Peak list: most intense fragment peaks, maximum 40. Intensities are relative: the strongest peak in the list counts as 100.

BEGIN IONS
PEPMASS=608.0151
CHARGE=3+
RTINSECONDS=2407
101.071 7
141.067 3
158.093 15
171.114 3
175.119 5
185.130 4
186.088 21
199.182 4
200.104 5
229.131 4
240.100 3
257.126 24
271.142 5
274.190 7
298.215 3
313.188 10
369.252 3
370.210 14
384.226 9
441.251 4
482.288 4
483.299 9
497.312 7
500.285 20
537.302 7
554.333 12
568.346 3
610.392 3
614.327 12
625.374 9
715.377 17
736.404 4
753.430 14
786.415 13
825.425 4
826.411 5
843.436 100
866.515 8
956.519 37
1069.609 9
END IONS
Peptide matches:
1. NAAILAAQIIGATNPEVR | secure
Modified residues: none | Formula: C79H136N24O25 | Calculated mass: 1821.0108 Da | Error: +6.9 ppm | Order taken from the database: N1-A2, P15-E16
Fragment ions:
175.119 → y1 +R
274.190 → y2 +V
500.285 → y4 +PE
614.327 → y5 +N
715.377 → y6 +T
786.415 → y7 +A
843.436 → y8 +G
956.519 → y9 +I
1069.609 → y10 +I
186.088 → b2 +NA
257.126 → b3 +A
370.210 → b4 +I
483.299 → b5 +L
554.333 → b6 +A
625.374 → b7 +A
753.430 → b8 +Q
866.515 → b9 +I
825.425 → y8-H2O
826.411 → y8-NH3
240.100 → b3-NH3
537.302 → b6-NH3
736.404 → b8-NH3
158.093 → a2
229.131 → a3
171.114 → IG internal
185.130 → AI internal
200.104 → AQ internal
271.142 → AAQ internal
298.215 → AIL internal
313.188 → AQI internal
369.252 → AAIL internal
384.226 → LAAQ internal
101.071 → immonium Q

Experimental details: The sample was taken from Desulfofundulus sp. TPOSR. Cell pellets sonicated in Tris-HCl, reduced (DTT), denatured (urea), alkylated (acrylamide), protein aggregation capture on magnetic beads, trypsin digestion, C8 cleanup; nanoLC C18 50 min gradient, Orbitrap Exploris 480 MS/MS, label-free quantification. Recorded for this sample: strain: TPOSR (DSM 110707); genome: GCF_011393055.1; material: cells; treatment: lactate (20 mM) as electron donor; time: mid-exponential phase. For digestion, trypsin was used. MS instrument: Orbitrap Exploris 480 | fragmentation: HCD.